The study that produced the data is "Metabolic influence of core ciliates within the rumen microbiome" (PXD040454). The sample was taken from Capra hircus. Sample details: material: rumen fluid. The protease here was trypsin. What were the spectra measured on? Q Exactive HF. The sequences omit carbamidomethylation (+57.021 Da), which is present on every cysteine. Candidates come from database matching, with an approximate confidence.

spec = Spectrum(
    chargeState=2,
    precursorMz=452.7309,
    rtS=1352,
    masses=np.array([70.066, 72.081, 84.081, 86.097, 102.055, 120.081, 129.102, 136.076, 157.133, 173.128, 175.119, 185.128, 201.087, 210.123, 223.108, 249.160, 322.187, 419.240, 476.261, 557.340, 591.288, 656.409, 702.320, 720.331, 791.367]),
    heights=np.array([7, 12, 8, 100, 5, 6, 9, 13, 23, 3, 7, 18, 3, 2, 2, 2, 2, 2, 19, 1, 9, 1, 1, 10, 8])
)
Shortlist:
  IAEN[Deamidated]GPFR 99%
Modified residues: deamidation on N4; Molecular formula: C40H61N11O13; Share of listed intensity explained: 80%; Order taken from the database: none
Fragment matches: imm(P) (70.066), imm(L/I) (86.097), imm(E) (102.055), imm(F) (120.081), a2 (157.133), y1 (175.119), b2 (185.128), AE internal (201.087), y2 (322.187), y3 (419.240), y4 (476.261), y5 (591.288), y6-H2O (702.320), y6 (720.331), y7 (791.367)